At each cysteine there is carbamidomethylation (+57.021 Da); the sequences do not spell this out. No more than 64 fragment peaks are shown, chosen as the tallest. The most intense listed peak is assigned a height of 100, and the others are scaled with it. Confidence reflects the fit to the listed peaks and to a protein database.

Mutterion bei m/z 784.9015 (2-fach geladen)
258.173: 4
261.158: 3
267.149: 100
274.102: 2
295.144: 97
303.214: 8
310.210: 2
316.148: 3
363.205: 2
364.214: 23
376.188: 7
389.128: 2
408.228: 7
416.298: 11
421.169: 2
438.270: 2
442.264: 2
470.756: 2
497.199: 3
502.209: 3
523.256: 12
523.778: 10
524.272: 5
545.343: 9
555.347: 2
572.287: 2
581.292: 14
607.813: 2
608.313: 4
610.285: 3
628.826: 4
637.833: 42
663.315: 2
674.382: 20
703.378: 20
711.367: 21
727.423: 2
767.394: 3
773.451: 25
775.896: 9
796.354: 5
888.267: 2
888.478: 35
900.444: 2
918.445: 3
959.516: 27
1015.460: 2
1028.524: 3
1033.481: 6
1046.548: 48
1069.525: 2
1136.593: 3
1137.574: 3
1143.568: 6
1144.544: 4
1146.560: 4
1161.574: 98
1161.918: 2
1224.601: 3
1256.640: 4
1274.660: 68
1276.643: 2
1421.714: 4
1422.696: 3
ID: FFIDSADVEEIRK, secure
Elemental formula: C71H109N17O23
Theoretical neutral mass: 1567.7882 Da
Share of listed intensity explained: 85%
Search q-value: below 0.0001
Protein match: Probable transaldolase (tal, Q1CZW4)
Position in protein: 3-15
Protein's organism: Myxococcus xanthus
Observed mass: 1567.788 Da
Stretches of unproven order: none
Peak labels: 267.149 a2, 1161.574 y10, 295.144 b2, 1274.660 y11, 1046.548 y9, 637.833 y11(2+), 888.478 y7, 959.516 y8, 773.451 y6, 711.367 y12(2+), 674.382 y5, 581.292 y10(2+), 523.256 b4, 416.298 y3, 523.778 y9(2+), 545.343 y4, 775.896 precursor-H2O(2+), 303.214 y2, 408.228 b3, 376.188 int FID, 1143.568 y10-H2O, 796.354 b7, 1256.640 y11-H2O, 1144.544 y10-NH3, 628.826 y11-H2O(2+), 261.158 int FI, 1422.696 b12, 316.148 int IDS, 610.285 b5, 389.128 int DSAD, 663.315 b6-H2O, 572.287 y10-H2O(2+), 274.102 int DSA

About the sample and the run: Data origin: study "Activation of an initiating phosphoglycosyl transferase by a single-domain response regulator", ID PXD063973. The sample was prepared from Myxococcus xanthus DK 1622. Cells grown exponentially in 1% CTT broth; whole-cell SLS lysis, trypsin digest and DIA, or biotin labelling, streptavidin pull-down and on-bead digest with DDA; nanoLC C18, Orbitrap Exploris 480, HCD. Experimental condition: strain: DK1622 background; material: cells. Peptides were produced with trypsin as the protease. How were the spectra acquired? On Orbitrap Exploris 480, using HCD.